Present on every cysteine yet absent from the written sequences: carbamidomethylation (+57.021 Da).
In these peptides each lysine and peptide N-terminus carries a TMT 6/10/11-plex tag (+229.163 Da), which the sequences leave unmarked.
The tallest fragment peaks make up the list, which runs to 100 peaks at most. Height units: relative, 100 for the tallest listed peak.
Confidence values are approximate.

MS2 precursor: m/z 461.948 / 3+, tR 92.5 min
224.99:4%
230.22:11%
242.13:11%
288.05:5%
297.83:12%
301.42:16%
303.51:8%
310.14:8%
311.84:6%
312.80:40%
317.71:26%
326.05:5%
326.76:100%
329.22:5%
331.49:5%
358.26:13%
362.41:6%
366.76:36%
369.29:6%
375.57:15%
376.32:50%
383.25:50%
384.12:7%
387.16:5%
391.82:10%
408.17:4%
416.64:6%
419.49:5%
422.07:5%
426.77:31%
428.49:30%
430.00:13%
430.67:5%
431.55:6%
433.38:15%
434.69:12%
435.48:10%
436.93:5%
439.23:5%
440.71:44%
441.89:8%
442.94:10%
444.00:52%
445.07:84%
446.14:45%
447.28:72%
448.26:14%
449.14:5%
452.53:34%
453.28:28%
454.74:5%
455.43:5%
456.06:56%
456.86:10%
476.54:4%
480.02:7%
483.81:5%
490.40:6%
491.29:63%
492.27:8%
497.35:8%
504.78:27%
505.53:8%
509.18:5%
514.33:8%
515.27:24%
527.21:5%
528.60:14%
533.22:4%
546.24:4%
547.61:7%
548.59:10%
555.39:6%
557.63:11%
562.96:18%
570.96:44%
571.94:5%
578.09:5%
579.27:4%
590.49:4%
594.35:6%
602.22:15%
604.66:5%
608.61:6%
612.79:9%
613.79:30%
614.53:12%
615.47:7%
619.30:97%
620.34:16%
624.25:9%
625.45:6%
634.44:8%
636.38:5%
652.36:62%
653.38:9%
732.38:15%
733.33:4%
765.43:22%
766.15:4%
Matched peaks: 326.76 [b4^2+], 619.30 [y3], 447.28 [b6^2+], 491.29 [y2], 652.36 [b4], 456.06 [p-18^3+], 376.32 [y1], 383.25 [b5^2+], 366.76 [y4^2+], 504.78 [b7^2+], 515.27 [b3], 765.43 [b5], 620.34 [y3 M+1], 732.38 [y4], 528.60 [y7^2+], 653.38 [b4 M+1], 492.27 [y2 M+1], 329.22 [b1], 733.33 [y4 M+1]
Best hit: VVSHLQDK (very strong, 99%)
Modifications: only the fixed ones | Explained intensity: 42% | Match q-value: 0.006 | Residues the ladder does not order: V2-S3

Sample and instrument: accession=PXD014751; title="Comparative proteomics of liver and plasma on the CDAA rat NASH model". Sampled organism(s): Rattus norvegicus. Conditions of this sample: strain: Han Wistar (RjHan:WI); time: 12 weeks on diet; diet: CDAA and CSAA animals mixed in one TMT plex. Peptides were generated by digestion with trypsin. Fragmentation by CID; spectra measured on Orbitrap Fusion Lumos. MS2 resolution: low (0.5 m/z tolerance).